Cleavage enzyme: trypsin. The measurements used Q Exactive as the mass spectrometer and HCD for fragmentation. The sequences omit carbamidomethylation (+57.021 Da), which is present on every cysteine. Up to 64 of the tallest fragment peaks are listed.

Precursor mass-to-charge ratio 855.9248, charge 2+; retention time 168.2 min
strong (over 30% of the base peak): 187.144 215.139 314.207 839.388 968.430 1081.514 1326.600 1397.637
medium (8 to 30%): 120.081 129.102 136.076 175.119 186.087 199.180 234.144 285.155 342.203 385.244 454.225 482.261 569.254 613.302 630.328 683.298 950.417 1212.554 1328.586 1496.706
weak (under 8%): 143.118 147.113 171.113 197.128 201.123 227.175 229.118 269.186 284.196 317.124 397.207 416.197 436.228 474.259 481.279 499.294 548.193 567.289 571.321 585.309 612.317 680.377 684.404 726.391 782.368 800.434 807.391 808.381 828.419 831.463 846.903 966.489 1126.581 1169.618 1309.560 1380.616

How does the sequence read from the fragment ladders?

Neutral mass 1709.835 Da (precursor m/z 855.9248, 2+).

Here is the y series, read from the C-terminus and starting from water plus a proton (19.018):
y1 147.113: +128.095 = K
y2 234.144: +87.031 = S
y3 397.207: +163.063 = Y
y4 454.225: +57.018 = G
y5 569.254: +115.029 = perhaps D
y6 683.298: +114.044 = N
y7 782.368: +99.070 = V
y8 839.388: +57.020 = G
y9 968.430: +129.042 = E
y10 1081.514: +113.084 = L/I
y11 1212.554: +131.040 = M
y12 1326.600: +114.046 = N
y13 1397.637: +71.037 = A
y14 1496.706: +99.069 = V
Last y -> MH+ (whole peptide): 214.14 = possibly L/I + T (order not shown)

b series | from N-terminus | start H+ (1.007):
b2 215.139: +214.132 = possibly L/I + T (order not shown)
b3 314.207: +99.068 = V
b4 385.244: +71.037 = A
b6 630.328: +245.084 = possibly M + N (order not shown)

Partial sequence: {214.132}VANMLEGVN{115.029}GYSK. Read L as L or I.

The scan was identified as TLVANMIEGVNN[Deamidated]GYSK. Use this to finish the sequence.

- TL: calculated 214.132, observed 214.132
- N[Deamidated]: calculated 115.027, observed 115.029
The peptide's calculated mass is 1709.829 Da.

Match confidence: confident
Peak assignments: 147.113 y1 +K; 234.144 y2 +S; 397.207 y3 +Y; 454.225 y4 +G; 569.254 y5 +N[Deamidated]; 683.298 y6 +N; 782.368 y7 +V; 839.388 y8 +G; 968.430 y9 +E; 1081.514 y10 +I; 1212.554 y11 +M; 1326.600 y12 +N; 1397.637 y13 +A; 1496.706 y14 +V; 215.139 b2 +TL; 314.207 b3 +V; 385.244 b4 +A; 630.328 b6 +NM; 129.102 y1-H2O; 950.417 y9-H2O; 1309.560 y12-NH3; 1380.616 y13-NH3; 197.128 b2-H2O; 481.279 b5-H2O; 482.261 b5-NH3; 612.317 b6-H2O; 613.302 b6-NH3; 726.391 b7-NH3; 187.144 a2; 143.118 internal VA-CO; 171.113 internal VA; 186.087 internal AN; 284.196 internal LVA; 285.155 internal VAN; 416.197 internal VANM; 136.076 Y immonium